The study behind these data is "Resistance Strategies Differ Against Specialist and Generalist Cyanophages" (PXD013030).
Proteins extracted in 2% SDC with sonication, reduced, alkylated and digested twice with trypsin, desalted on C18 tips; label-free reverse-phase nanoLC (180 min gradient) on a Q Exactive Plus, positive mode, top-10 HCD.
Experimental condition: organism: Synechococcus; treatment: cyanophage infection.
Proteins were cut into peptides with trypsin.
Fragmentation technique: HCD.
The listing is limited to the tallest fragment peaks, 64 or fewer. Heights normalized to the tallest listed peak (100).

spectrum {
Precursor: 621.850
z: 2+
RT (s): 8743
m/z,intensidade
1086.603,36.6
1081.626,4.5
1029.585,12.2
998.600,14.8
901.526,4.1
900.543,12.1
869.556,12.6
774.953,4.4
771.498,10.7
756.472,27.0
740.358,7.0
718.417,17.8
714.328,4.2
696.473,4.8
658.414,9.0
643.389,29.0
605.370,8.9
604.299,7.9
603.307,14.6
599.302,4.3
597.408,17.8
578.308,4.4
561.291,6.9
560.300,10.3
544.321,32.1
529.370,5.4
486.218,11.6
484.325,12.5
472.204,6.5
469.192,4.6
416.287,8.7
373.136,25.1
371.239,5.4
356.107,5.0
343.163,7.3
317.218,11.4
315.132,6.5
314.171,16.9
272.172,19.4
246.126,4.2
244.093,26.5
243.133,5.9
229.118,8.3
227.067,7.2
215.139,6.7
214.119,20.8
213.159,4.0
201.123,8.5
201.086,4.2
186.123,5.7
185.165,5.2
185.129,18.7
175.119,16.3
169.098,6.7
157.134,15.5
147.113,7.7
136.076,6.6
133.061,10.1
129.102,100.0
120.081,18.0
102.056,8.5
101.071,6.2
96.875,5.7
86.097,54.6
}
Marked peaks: 147.11 is y1 | 317.22 is y3 | 416.29 is y4 | 529.37 is y5 | 658.41 is y6 | 771.50 is y7 | 900.54 is y8 | 1029.59 is y9 | 1086.60 is y10 | 214.12 is b2 | 343.16 is b3 | 472.20 is b4 | 714.33 is b6 | 129.10 is a1 | 186.12 is a2 | 86.10 is imm. L/I | 102.06 is imm. E
Best match: (cam)-VGEEIEIVGIK
Match probability: 85%
Also possible: something else [15%]
Calculated monoisotopic mass: 1241.6867 Da | Intensity explained: 38% | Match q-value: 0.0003 | Measured neutral mass: 1241.685 Da | Order taken from the database: G9-I10